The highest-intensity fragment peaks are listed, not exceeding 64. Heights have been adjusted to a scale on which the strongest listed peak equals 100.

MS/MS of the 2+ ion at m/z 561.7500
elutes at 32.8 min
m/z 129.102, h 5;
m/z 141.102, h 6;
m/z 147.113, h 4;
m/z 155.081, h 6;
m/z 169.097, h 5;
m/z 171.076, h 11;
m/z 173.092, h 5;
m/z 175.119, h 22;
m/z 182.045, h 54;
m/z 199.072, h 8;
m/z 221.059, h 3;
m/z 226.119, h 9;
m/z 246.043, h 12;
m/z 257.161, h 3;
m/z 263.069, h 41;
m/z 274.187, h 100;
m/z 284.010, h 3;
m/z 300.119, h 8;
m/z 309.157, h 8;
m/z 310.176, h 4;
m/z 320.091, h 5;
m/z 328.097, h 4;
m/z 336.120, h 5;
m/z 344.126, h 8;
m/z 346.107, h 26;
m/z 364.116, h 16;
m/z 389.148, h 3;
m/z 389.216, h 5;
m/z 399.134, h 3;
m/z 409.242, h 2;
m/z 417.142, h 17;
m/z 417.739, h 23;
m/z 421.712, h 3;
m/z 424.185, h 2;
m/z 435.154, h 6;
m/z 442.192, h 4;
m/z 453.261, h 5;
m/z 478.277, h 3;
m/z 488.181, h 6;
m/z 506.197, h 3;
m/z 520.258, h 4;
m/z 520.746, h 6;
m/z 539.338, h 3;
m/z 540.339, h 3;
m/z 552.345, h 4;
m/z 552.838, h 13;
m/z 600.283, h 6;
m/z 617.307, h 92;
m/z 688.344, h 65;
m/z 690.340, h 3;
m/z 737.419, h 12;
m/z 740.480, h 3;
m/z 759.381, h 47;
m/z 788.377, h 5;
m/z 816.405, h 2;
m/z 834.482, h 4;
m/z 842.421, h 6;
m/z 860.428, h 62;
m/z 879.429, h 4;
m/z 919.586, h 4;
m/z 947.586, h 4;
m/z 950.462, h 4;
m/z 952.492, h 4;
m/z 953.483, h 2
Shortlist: {"DM[+15.9949]TAAPMDVR": "high, 99%"}
Modified residues: oxidation on M2
Elemental formula: C44H75N13O17S2
Calculated mass: 1121.4845 Da
Error: +0.8 ppm
Cleavages seen: 8 of 9
Protein: Replication protein A 32 kDa subunit (RPA2, P15927)
Residues whose order the peaks leave open: D1-M2
Peak assignments: 141.102 -> int(AP-CO), 155.081 -> int(TA-H2O), 169.097 -> int(AP), 173.092 -> int(TA), 175.119 -> y1, 199.072 -> b2-CH4SO, 257.161 -> y2-NH3, 263.069 -> b2, 274.187 -> y2, 300.119 -> b3-CH4SO, 309.157 -> y5 2+, 336.120 -> a3, 344.126 -> int(PMD), 346.107 -> b3-H2O, 364.116 -> b3, 389.216 -> y3, 417.142 -> b4-H2O, 421.712 -> y8-H2O 2+, 435.154 -> b4, 442.192 -> b5-CH4SO, 488.181 -> b5-H2O, 520.258 -> y4, 600.283 -> y5-NH3, 617.307 -> y5, 688.344 -> y6, 759.381 -> y7, 842.421 -> y8-H2O, 860.428 -> y8

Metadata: The sample material stems from Homo sapiens. Fragmented by HCD.